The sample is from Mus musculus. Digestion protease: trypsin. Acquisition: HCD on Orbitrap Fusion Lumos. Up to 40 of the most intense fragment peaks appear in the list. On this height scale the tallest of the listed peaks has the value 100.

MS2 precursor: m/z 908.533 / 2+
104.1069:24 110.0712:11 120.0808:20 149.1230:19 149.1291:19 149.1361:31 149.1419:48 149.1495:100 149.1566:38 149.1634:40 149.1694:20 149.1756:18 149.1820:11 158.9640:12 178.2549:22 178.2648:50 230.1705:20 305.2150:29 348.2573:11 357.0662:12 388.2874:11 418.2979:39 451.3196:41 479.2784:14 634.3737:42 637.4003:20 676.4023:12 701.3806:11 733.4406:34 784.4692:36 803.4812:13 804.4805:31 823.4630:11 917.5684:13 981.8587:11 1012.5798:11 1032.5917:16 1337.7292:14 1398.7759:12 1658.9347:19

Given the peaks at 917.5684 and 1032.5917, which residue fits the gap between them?
Here the gap is 115.0233, a match for aspartate (D) with its residue mass of 115.0269.

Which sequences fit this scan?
{"(+304.21)-ITDVALDFWK(+304.21)": "99%"}

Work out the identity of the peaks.
634.3737 → b3
451.3196 → y1
418.2979 → b1
784.4692 → y3
733.4406 → b4
804.4805 → b5
305.2150 → intact tag
120.0808 → imm(F)
637.4003 → y2
1032.5917 → b7
917.5684 → b6
1012.5798 → y5